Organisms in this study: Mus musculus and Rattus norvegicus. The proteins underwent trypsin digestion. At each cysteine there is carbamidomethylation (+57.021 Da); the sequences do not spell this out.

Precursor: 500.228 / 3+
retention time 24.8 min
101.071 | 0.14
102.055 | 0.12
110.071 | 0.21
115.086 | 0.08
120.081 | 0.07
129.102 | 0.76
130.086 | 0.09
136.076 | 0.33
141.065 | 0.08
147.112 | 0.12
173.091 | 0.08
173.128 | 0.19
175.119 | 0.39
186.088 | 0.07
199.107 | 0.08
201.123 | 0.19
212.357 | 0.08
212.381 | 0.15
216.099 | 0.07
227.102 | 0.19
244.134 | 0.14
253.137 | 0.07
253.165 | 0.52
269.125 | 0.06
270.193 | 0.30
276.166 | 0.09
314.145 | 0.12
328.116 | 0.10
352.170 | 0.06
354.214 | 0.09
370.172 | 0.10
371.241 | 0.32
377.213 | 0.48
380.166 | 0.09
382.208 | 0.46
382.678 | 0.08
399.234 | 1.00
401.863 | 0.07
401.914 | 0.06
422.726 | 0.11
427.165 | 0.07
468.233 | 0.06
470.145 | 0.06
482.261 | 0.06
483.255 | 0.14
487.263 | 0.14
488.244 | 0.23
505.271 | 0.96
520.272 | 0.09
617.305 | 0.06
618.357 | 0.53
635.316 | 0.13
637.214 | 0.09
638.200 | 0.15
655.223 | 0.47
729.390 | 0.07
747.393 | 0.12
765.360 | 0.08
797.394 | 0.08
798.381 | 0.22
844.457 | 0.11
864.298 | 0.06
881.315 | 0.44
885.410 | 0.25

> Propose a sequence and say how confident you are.
ANGHCDPEIQTTR, probability 0.99

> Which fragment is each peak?
- 505.271: y4+
- 618.357: y5+
- 377.213: y3+
- 655.223: b6+
- 881.315: b8+
- 175.119: y1+
- 488.244: y4-NH3+
- 110.071: imm H
- 227.102: int(PE)
- 638.200: b6-NH3+
- 487.263: y4-H2O+
- 101.071: imm Q
- 244.134: y4-H2O++
- 102.055: imm E
- 747.393: y6+
- 422.726: y7++
- 844.457: y7+
- 328.116: b6++
- 380.166: b4+
- 276.166: y2+
- 637.214: b6-H2O+
- 199.107: int(PE-CO)
- 729.390: y6-H2O+
- 253.137: y4++
- 186.088: b2+
- 864.298: b8-NH3+
- 470.145: int(GHCD)
- 352.170: a4+

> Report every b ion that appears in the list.
b2, b4, b6 and b8.

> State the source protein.
CTTNBP2 N-terminal-like protein (Cttnbp2nl, Q99LJ0, Mus musculus), residues 348 to 360.

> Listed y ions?
y1, y2, y3, y4, y5, y6 and y7.